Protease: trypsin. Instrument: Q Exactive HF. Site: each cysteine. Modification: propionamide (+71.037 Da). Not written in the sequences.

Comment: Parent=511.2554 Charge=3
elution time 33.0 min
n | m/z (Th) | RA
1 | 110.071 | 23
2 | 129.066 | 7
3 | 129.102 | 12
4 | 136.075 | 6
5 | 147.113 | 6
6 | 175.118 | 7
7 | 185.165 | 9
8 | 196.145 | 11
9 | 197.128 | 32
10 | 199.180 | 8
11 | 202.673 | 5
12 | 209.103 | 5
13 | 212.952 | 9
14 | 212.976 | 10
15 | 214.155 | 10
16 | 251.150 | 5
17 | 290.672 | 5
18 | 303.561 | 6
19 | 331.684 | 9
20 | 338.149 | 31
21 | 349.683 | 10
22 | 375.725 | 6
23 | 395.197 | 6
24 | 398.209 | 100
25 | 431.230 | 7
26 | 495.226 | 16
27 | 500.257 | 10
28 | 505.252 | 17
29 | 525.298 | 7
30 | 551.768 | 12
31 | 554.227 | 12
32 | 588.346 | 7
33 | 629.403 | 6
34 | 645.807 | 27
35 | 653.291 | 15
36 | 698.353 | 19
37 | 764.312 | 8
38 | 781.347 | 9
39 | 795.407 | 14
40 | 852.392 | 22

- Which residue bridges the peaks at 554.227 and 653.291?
  Taking the difference yields 99.064, in agreement with valine (V), residue mass 99.068.

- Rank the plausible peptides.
  QISTLHAQVTDM(diox)R (prob. 0.90)

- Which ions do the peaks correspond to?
  y1 175.118
y2 338.149
y4 554.227
y5 653.291
y6 781.347
y7 852.392
y8++ 495.226
y9++ 551.768
y11++ 645.807
b5-H2O 525.298
b6-H2O++ 331.684
b8-H2O++ 431.230
a2 214.155
p-H2O+++ 505.252
internal-HA 209.103
internal-LH 251.150
Imm-H 110.071

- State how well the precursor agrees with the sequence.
  We calculate m/z 511.2560, so the error is -1.1 ppm.

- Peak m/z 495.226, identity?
  Ion y8++ is the peak at m/z 495.226: the last 8 residues (HAQVTDMR), charge 2+.